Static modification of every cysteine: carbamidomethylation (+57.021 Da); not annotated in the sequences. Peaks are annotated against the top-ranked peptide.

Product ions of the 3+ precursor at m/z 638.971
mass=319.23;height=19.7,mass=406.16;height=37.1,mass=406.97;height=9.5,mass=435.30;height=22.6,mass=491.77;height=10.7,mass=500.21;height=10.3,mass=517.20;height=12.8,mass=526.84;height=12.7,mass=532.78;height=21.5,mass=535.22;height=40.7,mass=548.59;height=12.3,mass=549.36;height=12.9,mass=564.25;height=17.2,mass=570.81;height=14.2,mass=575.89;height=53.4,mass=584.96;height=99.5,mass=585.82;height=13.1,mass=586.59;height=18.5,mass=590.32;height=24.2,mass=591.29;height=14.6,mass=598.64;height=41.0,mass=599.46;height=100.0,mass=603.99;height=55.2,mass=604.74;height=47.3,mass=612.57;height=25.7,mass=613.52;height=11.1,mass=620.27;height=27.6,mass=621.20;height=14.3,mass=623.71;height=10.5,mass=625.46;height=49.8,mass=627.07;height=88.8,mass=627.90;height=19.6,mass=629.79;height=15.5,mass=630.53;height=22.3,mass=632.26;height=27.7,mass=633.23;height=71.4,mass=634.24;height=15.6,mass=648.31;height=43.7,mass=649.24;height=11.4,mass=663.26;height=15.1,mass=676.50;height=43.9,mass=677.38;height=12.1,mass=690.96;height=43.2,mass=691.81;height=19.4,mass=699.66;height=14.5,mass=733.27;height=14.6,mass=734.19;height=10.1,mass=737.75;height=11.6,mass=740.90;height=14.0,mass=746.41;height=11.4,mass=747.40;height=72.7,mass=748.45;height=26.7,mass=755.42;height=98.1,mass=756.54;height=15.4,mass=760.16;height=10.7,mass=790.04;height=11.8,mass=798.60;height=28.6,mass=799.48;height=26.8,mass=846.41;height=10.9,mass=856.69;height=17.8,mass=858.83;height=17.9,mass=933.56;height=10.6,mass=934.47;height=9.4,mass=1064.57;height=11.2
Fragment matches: 319.23 y(3)+; 406.16 y(4)+; 535.22 y(5)+; 648.31 y(6)+; 747.40 y(7)+; 846.41 y(8)+; 933.56 y(9)+; 1064.57 y(10)+; 532.78 y(10)++; 491.77 b(9)++; 584.96 b(11)++; 690.96 b(13)++; 755.42 b(14)++; 856.69 b(16)++; 517.20 y(5)-H2O+; 575.89 b(11)-H2O++; 625.46 b(12)-H2O++; 790.04 b(15)-H2O++; 633.23 precursor-H2O+++; 406.97 y(4)+ iso1; 649.24 y(6)+ iso1; 748.45 y(7)+ iso1
Suggested sequence: AHPN(deam)GEMIMSVVIESDGK
Confidence: 75%
Neutral mass: 1913.891 Da

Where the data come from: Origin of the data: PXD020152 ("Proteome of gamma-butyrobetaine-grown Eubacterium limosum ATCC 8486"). This one is from Eubacterium limosum. The sample: strain: ATCC 8486; genome: CP019962.1; material: cells; treatment: gamma-butyrobetaine as growth substrate; dose: 50 mM; medium: defined anaerobic low salt medium. Protein cleavage by trypsin. The experiment used Orbitrap Fusion as its mass spectrometer. Low-resolution MS/MS; allow 0.5 m/z on fragment masses.